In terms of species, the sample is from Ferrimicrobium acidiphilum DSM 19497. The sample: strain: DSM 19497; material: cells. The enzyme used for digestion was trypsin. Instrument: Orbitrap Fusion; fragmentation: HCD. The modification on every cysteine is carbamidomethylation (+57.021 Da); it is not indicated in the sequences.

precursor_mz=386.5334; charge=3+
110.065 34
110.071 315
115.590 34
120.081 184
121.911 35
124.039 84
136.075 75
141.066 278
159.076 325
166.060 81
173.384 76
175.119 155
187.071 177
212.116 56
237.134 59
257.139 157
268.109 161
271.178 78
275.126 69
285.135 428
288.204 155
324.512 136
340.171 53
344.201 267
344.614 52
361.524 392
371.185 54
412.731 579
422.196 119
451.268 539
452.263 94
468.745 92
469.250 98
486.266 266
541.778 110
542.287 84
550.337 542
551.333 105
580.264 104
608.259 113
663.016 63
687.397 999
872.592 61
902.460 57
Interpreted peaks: 175.12 = y1 +R, 288.20 = y2 +L, 451.27 = y3 +Y, 550.34 = y4 +V, 687.40 = y5 +H, 344.20 = y5++, 412.73 = y6++ +H, 486.27 = y7++ +F, 324.51 = y7+++, 187.07 = b2 +GE, 608.26 = b5 +FHH, 271.18 = y2-NH3, 541.78 = y8-H2O++, 159.08 = a2, 580.26 = a5, 237.13 = int. HV, 257.14 = int. FH-CO, 275.13 = int. HH, 285.14 = int. FH, 422.20 = int. FHH, 110.07 = Imm-H, 120.08 = Imm-F, 136.08 = Imm-Y
Leading candidate: GEFHHVYLR (prob. 0.99)
Monoisotopic mass: 1156.5778 Da
Share of listed intensity explained: 74%
Bond coverage: 7 of 8
Protein: chorismate mutase (aroH2, A0A0D8FRY2)
Residues: 101-109
Neutral mass: 1156.578 Da